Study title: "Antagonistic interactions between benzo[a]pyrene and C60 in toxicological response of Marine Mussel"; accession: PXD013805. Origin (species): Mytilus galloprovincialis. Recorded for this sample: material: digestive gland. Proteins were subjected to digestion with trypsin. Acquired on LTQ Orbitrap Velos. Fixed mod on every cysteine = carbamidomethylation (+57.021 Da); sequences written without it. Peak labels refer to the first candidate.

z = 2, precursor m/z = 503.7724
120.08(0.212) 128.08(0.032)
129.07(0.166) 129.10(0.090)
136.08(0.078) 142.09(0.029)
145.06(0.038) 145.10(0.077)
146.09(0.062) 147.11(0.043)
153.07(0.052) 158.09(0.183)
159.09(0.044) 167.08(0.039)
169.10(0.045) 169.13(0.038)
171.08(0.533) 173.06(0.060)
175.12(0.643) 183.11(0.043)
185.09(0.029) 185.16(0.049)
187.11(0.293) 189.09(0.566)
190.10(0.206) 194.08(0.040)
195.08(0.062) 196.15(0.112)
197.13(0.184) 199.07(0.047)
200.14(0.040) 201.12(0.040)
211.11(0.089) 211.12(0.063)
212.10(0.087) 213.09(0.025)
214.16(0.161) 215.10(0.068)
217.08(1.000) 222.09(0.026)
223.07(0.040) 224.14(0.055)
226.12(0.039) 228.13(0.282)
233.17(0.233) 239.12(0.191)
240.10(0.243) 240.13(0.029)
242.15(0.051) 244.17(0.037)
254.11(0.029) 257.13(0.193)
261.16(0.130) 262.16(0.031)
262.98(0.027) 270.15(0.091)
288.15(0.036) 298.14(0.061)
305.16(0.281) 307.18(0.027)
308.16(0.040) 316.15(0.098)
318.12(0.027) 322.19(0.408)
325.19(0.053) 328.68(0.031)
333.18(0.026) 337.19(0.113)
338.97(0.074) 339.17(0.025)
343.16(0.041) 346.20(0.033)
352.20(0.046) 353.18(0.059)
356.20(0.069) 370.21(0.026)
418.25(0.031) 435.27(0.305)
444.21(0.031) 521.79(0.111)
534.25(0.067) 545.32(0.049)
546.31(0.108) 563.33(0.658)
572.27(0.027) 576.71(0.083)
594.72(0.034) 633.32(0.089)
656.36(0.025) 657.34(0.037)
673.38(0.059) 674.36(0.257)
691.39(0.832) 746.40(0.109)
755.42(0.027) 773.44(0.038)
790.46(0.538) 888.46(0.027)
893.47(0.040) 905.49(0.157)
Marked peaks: 217.08 -> b2 | 691.39 -> y5 | 563.33 -> y4 | 175.12 -> y1 | 189.09 -> a2 | 790.46 -> y6 | 322.19 -> y2 | 435.27 -> y3 | 187.11 -> int DV-28 | 228.13 -> int VQ | 305.16 -> y2-17 | 674.36 -> y5-17 | 233.17 -> int IF-28 | 120.08 -> imm. F | 257.13 -> int QQ | 158.09 -> y1-17 | 214.16 -> int QI-28 | 905.49 -> y7 | 261.16 -> int IF | 546.31 -> y4-17 | 316.15 -> b3 | 356.20 -> int VQQ | 215.10 -> int DV | 298.14 -> b3-18 | 242.15 -> int QI | 545.32 -> y4-18 | 199.07 -> b2-18 | 343.16 -> int DVQ | 200.14 -> int VQ-28 | 773.44 -> y6-17 | 288.15 -> a3 | 346.20 -> y5^2+ | 444.21 -> b4 | 418.25 -> y3-17 | 572.27 -> b5 | 888.46 -> y7-17 | 370.21 -> int QQI
Call: TDVQQIFR - almost certain, 99%
Modified residues: none
Theoretical neutral mass: 1005.5243 Da
Error: +5.9 ppm
Bonds covered: 7 of 7
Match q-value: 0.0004
Protein: RNA helicase (MGAL_10B028600, A0A8B6HFM6)
Residues: 237-244